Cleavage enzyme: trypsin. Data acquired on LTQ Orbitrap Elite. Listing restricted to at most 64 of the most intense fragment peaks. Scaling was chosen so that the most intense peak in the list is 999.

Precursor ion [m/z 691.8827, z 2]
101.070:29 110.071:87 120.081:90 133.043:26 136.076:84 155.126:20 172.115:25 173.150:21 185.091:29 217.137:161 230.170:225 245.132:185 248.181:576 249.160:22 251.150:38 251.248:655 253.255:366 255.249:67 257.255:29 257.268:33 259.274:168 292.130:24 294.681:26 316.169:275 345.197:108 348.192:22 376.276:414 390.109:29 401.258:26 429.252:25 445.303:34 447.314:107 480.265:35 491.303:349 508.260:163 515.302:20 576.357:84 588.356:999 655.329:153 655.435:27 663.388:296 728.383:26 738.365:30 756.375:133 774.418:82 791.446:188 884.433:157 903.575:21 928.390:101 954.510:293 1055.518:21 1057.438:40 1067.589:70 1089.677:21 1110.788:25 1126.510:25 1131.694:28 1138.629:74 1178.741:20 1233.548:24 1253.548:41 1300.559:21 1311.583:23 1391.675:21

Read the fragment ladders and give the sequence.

The precursor m/z of 691.8827 at charge 2+ translates to a neutral mass of 1381.751 Da.

y ladder (C-terminus first), start = water + proton (19.018):
y1 376.276: +357.258 = K(+229.16)
y2 447.314: +71.038 = A
y3 576.357: +129.043 = E
y4 663.388: +87.031 = S
y5 791.446: +128.058 = Q
y6 954.510: +163.064 = Y
y7 1067.589: +113.079 = L/I
y8 1138.629: +71.040 = A
Gap from the last y ion to MH+: 244.13 = a gap consistent with F + P, or L/I + M

b-ion ladder, read starting at the N-terminus, from a single proton (1.007):
b2 245.132: +244.125 = a gap consistent with F + P, or L/I + M
b3 316.169: +71.037 = A
b4 429.252: +113.083 = L/I

These steps get as far as [244.125 Da]ALYQSEAK(+229.16), leaving the gaps open. Mass does not tell L from I, so L stands for either.

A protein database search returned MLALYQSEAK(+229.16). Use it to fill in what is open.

- ML: calculated 244.125, observed 244.125
Its calculated mass is 1381.748 Da, and the precursor gives 1381.751.

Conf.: high, 99%
Assignments:
y1 376.276
y2 447.314
y3 576.357
y4 663.388
y5 791.446
y6 954.510
y7 1067.589
y8 1138.629
b2 245.132
b3 316.169
b4 429.252
y5-NH3 774.418
a2 217.137
a4 401.258
int ALY 348.192
Q immonium 101.070
Y immonium 136.076
tag ion 230.170